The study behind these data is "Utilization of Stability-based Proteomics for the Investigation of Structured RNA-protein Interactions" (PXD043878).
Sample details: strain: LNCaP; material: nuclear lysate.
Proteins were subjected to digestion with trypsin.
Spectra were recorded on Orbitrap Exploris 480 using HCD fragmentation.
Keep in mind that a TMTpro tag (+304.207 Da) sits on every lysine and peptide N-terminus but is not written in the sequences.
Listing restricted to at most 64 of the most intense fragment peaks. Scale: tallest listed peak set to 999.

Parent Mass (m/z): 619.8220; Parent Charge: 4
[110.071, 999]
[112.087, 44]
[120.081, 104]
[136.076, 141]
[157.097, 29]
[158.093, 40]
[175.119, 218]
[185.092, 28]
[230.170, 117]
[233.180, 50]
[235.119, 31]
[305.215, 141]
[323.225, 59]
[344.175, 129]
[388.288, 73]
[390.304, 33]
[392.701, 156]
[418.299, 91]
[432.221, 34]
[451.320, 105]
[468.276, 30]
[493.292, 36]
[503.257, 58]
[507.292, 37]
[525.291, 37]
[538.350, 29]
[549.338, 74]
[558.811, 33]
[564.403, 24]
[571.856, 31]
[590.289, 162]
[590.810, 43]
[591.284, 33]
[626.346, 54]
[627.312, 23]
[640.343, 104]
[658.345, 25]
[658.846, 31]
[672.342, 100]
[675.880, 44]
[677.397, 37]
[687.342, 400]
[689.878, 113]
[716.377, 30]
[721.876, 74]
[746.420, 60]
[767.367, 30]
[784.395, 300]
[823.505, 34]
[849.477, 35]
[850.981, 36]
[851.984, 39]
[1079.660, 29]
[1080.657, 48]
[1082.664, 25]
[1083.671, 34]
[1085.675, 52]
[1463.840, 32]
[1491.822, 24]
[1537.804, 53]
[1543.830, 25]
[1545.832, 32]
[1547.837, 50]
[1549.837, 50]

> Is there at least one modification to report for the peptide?
Yes, oxidation on M1.

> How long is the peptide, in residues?
20 residues in total.

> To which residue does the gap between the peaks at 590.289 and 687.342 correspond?
A gap of 97.053 fits proline (P), residue mass 97.053.

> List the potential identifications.
M(ox)GVGRLDMYVLHPPSAGAER
Confidence: fairly confident
Other possibilities: MGVGRLDM(ox)YVLHPPSAGAER (doubtful)
Too few site-determining ions to place the modification firmly.

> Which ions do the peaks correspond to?
110.071 [imm. H], 687.342 [y7], 784.395 [y8], 175.119 [y1], 590.289 [y6], 392.701 [y8^2], 305.215 [intact tag], 136.076 [imm. Y], 344.175 [y7^2], 672.342 [b9^2], 721.876 [b10^2], 503.257 [y5], 112.087 [imm. R-17], 590.810 [b8^2], 158.093 [y1-17], 525.291 [b7^2], 432.221 [y4], 235.119 [int HP], 767.367 [y8-17], 157.097 [int GV], 185.092 [int PS], 1491.822 [b11-64]

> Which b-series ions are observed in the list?
b7, b8, b9 and b10.